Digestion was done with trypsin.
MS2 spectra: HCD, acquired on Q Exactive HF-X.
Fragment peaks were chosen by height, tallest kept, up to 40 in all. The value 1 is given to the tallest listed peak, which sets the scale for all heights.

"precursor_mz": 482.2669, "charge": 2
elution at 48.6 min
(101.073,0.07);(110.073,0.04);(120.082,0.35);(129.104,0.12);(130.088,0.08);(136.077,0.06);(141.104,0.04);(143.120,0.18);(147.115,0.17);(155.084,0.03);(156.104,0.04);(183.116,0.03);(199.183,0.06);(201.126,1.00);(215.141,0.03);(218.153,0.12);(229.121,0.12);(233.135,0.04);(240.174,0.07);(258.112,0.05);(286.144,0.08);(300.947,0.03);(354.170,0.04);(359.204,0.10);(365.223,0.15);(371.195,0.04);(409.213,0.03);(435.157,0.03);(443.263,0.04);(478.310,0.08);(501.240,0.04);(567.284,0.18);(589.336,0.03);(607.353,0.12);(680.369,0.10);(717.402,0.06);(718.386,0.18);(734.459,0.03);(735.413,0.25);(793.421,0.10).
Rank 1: DIQEIFAK
Est. probability: 99%
Elemental formula: C44H70N10O14; Error: +12.4 ppm; Bonds covered: 6 of 7; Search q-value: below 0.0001; Neutral mass: 962.519 Da
Ion assignments:
(101.073,0.07) "Imm-Q";(110.073,0.04) "unknown";(120.082,0.35) "Imm-F";(129.104,0.12) "y1-H2O";(130.088,0.08) "y1-NH3";(136.077,0.06) "unknown";(141.104,0.04) "unknown";(143.120,0.18) "unknown";(147.115,0.17) "y1";(155.084,0.03) "unknown";(156.104,0.04) "unknown";(183.116,0.03) "unknown";(199.183,0.06) "unknown";(201.126,1.00) "a2";(215.141,0.03) "unknown";(218.153,0.12) "y2";(229.121,0.12) "b2";(233.135,0.04) "unknown";(240.174,0.07) "unknown";(258.112,0.05) "int QE";(286.144,0.08) "unknown";(300.947,0.03) "unknown";(354.170,0.04) "unknown";(359.204,0.10) "y6-H2O++";(365.223,0.15) "y3";(371.195,0.04) "int IQE";(409.213,0.03) "unknown";(435.157,0.03) "unknown";(443.263,0.04) "unknown";(478.310,0.08) "y4";(501.240,0.04) "unknown";(567.284,0.18) "unknown";(589.336,0.03) "y5-H2O";(607.353,0.12) "y5";(680.369,0.10) "unknown";(717.402,0.06) "y6-H2O";(718.386,0.18) "y6-NH3";(734.459,0.03) "unknown";(735.413,0.25) "y6";(793.421,0.10) "unknown".
Probably co-isolated: GDLLGTFDK (2+, m/z 483.26): b3 at 286.144 | y3 at 409.213 | y5 at 567.284 | y6 at 680.369